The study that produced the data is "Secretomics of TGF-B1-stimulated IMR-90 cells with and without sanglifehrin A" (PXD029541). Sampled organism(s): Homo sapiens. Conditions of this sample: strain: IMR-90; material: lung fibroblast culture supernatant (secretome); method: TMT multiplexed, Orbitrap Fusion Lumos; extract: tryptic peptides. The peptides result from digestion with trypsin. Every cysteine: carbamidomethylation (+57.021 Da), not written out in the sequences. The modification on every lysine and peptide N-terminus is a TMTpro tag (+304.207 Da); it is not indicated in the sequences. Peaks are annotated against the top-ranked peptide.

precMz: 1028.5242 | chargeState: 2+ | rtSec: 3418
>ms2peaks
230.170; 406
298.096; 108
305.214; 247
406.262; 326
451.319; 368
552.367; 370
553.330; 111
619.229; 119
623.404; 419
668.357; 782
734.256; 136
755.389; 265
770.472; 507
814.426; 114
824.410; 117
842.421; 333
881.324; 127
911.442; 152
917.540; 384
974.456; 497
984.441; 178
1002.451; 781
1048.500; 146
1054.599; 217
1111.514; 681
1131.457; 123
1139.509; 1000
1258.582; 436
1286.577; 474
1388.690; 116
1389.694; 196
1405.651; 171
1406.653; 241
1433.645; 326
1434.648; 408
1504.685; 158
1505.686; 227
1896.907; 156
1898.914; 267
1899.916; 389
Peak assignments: 298.096 [int CH] | 305.214 [intact tag] | 406.262 [b1] | 451.319 [y1] | 552.367 [y2] | 553.330 [b2] | 623.404 [y3] | 668.357 [b3] | 755.389 [b4] | 770.472 [y4] | 814.426 [a5] | 824.410 [b5-H2O] | 842.421 [b5] | 917.540 [y5] | 974.456 [a6] | 984.441 [b6-H2O] | 1002.451 [b6] | 1054.599 [y6] | 1111.514 [a7] | 1139.509 [b7] | 1258.582 [a8] | 1286.577 [b8] | 1388.690 [y9] | 1389.694 [y9+i] | 1405.651 [a9] | 1406.653 [a9+i] | 1433.645 [b9] | 1434.648 [b9+i] | 1504.685 [b10] | 1505.686 [b10+i]
Shortlist:
1. TFDSSCHFFATK [very strong, 99%]
Calculated mass: 2055.0381 Da
Share of listed intensity explained: 84%
From protein: SPARC (SPARC, P09486)
Taxon: Homo sapiens